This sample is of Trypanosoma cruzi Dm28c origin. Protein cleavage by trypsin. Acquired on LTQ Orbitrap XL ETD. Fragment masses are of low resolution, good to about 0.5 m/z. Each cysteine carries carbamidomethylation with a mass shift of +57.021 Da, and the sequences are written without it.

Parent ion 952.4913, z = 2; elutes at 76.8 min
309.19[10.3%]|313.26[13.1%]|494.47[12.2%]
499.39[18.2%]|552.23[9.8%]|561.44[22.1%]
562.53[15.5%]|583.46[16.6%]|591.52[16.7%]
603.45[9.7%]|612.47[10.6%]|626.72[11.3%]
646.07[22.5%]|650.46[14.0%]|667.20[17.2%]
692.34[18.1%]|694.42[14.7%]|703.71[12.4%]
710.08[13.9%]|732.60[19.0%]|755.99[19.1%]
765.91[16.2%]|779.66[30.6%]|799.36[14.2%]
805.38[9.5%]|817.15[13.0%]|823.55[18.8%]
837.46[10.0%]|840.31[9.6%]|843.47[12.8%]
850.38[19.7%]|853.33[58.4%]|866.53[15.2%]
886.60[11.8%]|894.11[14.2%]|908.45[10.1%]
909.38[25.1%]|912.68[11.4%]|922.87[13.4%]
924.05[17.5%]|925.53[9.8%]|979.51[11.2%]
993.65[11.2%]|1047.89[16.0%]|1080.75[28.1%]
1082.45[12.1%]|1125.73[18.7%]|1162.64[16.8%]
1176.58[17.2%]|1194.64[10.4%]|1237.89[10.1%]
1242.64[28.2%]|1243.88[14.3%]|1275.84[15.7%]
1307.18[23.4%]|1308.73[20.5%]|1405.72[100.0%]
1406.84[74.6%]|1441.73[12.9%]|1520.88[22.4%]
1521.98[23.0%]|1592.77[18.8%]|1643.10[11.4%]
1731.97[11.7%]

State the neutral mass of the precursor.
With 1.00728 as the proton mass, (m/z − 1.00728) × 2 = 1902.968 Da.

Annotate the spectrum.
ion	m/z
y13	1405.72
y13 13C	1406.84
y16²⁺	853.33
y7	779.66
y10	1080.75
y14 13C	1521.98
y14	1520.88
y5	561.44
y12	1308.73
b11	1125.73
b5	499.39
b7-NH3	694.42
b3	313.26
y13²⁺	703.71
b16	1643.10
y9	993.65

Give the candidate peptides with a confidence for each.
1. AQLADPDLSDVFASLVSR	99%

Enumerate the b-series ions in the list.
b3, b5, b11 and b16.